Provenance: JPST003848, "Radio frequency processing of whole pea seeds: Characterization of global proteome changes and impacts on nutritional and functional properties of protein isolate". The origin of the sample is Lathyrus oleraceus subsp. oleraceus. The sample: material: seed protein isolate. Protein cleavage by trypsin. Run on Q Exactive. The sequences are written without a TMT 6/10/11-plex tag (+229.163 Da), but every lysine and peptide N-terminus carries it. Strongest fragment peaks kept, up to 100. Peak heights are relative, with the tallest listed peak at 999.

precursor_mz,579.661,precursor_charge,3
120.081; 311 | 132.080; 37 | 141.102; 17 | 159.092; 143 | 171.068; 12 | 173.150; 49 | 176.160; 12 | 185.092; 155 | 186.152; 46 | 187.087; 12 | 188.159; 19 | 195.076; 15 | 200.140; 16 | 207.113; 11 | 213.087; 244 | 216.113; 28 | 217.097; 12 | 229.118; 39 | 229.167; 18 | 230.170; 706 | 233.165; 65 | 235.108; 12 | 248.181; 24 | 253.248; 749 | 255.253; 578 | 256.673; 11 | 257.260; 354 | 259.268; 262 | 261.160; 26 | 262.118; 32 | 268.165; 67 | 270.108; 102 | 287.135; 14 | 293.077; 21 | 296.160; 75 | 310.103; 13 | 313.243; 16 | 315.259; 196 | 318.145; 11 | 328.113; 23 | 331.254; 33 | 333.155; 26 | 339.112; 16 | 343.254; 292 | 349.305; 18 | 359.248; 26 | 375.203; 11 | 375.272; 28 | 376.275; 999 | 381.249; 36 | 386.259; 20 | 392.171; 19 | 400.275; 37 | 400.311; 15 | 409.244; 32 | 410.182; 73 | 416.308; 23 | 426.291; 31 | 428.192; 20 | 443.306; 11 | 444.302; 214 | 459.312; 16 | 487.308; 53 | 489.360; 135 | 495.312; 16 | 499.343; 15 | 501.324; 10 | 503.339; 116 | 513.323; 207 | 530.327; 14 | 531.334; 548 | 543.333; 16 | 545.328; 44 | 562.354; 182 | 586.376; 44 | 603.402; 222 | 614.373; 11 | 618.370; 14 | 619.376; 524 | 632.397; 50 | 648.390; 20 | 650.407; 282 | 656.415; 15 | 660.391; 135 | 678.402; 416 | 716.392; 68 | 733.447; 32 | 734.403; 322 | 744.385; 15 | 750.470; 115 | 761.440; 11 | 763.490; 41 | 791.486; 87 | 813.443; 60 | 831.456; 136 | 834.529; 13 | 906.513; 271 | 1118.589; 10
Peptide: ITSFLDPDGWK, high
Modifications: only the fixed ones; Calculated mass: 1735.9551 Da; Backbone bonds with an ion: 10 of 10; Observed mass: 1735.961 Da; Order not fixed by the main ion series: none
Assignments:
120.081  immonium F
159.092  immonium W
185.092  internal DP-CO
207.113  internal SF-CO
213.087  internal DP
217.097  internal SF-H2O
229.118  internal LD
230.170  tag ion
233.165  internal FL-CO
235.108  internal SF
261.160  internal FL
270.108  internal PDG
315.259  a1
328.113  internal DPD
343.254  b1
359.248  y1-NH3
376.275  y1
416.308  a2
426.291  b2-H2O
444.302  b2
503.339  a3
513.323  b3-H2O
531.334  b3
545.328  y2-NH3
562.354  y2
619.376  y3
650.407  a4
660.391  b4-H2O
678.402  b4
716.392  y4-H2O
734.403  y4
763.490  a5
791.486  b5
813.443  y5-H2O
831.456  y5
906.513  b6
1118.589  b8